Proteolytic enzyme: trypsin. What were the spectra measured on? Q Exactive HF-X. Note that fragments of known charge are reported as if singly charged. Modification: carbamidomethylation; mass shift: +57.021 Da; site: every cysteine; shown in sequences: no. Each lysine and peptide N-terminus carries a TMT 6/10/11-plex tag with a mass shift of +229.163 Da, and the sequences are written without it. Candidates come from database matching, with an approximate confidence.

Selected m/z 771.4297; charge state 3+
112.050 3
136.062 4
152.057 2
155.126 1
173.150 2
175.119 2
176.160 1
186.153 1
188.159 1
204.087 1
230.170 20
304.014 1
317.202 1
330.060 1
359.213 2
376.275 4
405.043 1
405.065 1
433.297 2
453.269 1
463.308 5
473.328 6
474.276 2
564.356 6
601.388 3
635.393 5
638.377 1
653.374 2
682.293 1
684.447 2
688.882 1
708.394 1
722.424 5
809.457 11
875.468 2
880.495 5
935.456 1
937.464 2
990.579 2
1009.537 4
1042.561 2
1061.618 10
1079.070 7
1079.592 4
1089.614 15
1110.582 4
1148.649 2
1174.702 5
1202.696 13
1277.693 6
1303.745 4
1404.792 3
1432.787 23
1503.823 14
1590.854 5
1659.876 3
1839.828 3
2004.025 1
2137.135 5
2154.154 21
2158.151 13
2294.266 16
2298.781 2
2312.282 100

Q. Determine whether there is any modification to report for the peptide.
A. Nope.

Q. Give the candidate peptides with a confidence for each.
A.
1) EGMKGQLTEASSATSK (confidence 0.99)

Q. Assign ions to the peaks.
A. 230.17 [cleaved tag], 359.21 [b1], 376.28 [y1], 463.31 [y2], 564.36 [y3], 635.39 [y4], 722.42 [y5], 809.46 [y6], 880.50 [y7], 1009.54 [y8], 1061.62 [a6], 1089.61 [b6], 1110.58 [y9], 1174.70 [a7], 1202.70 [b7], 1303.75 [b8], 1404.79 [a9], 1432.79 [b9], 1503.82 [b10], 1590.85 [b11], 1659.88 [b12-H2O], 2312.28 [prec]

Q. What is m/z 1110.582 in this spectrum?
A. m/z 1110.582 is y9: the last 9 residues (TEASSATSK), charge 1+.